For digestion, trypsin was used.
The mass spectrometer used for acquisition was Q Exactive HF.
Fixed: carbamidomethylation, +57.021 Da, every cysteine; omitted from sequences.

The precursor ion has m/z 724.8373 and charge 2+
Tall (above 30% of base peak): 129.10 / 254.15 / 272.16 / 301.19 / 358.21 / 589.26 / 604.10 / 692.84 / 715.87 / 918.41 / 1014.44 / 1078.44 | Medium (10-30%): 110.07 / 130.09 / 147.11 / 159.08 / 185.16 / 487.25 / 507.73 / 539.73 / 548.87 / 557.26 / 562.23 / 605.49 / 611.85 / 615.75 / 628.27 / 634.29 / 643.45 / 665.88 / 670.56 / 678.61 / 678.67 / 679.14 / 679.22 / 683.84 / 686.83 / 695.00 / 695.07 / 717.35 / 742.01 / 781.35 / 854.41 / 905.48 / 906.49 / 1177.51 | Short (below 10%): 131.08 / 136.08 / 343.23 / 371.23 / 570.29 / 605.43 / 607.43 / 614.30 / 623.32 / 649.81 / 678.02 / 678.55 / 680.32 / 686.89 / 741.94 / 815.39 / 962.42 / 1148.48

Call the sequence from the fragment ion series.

A neutral mass of 1447.660 Da follows from the precursor at m/z 724.8373 with charge 2+.

Here is the y series, read from the C-terminus and starting from water plus a proton (19.018):
y1 147.11: +128.09 = K
y3 301.19: +154.08 = possibly G + P (order not shown)
y4 358.21: +57.02 = G
y5 487.25: +129.04 = E
y6 634.29: +147.04 = M(+15.99)
y7 781.35: +147.06 = F
y8 918.41: +137.06 = H
y9 1078.44: +160.03 = C(+57.02)
y10 1177.51: +99.07 = V
Gap from the last y ion to MH+: 271.16 = residues left unassigned

The b ions, taken from the N-terminus, build up from a proton (1.007):
b2 159.08: +158.07 = possibly A + S, or G + T (order not shown)
b3 272.16: +113.08 = L/I
b4 371.23: +99.07 = V
b? 815.39: +444.16 = residues left unassigned
b? 962.42: +147.03 = M(+15.99)
b? 1148.48: +186.06 = possibly W, or A + D, or E + G (order not shown)
The last b ion falls 282.18 short of MH+ minus water, which corresponds to residues left unassigned

The steps fix <gap 158.07>LVCHFM[Oxidation]EG<gap 154.08>K, where a mass stands for residues that they leave open. L stands for leucine or isoleucine, which have the same mass.

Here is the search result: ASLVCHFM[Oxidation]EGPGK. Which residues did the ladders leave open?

158.07 = AS (calculated 158.069)
154.08 = PG (calculated 154.074)
The whole peptide comes to 1447.659 Da, against 1447.660 measured.

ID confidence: 0.99
Annotated peaks:
| m/z | ion |
|---|---|
| 147.11 | y1+ |
| 301.19 | y3+ |
| 358.21 | y4+ |
| 487.25 | y5+ |
| 634.29 | y6+ |
| 781.35 | y7+ |
| 918.41 | y8+ |
| 1078.44 | y9+ |
| 539.73 | y9++ |
| 1177.51 | y10+ |
| 589.26 | y10++ |
| 159.08 | b2+ |
| 272.16 | b3+ |
| 371.23 | b4+ |
| 815.39 | b7+ |
| 962.42 | b8+ |
| 1148.48 | b10+ |
| 129.10 | y1-H2O+ |
| 130.09 | y1-NH3+ |
| 570.29 | y6-CH4SO+ |
| 717.35 | y7-CH4SO+ |
| 854.41 | y8-CH4SO+ |
| 1014.44 | y9-CH4SO+ |
| 507.73 | y9-CH4SO++ |
| 557.26 | y10-CH4SO++ |
| 680.32 | y12-H2O++ |
| 254.15 | b3-H2O+ |
| 131.08 | a2+ |
| 343.23 | a4+ |
| 692.84 | precursor-CH4SO++ |
| 110.07 | imm. H |